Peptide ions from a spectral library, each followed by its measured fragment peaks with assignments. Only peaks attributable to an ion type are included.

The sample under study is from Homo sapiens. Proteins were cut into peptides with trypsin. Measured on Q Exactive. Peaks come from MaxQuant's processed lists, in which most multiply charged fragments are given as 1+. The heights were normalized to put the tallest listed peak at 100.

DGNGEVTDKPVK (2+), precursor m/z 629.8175
129.102 100 y1-H2O
130.087 57 y1-NH3
145.062 15 a2
147.113 83 y1
173.057 20 b2
343.233 67 y3
344.120 17 b4
471.329 30 y4
687.404 40 y6
786.469 28 y7
Chance of being right: 0.99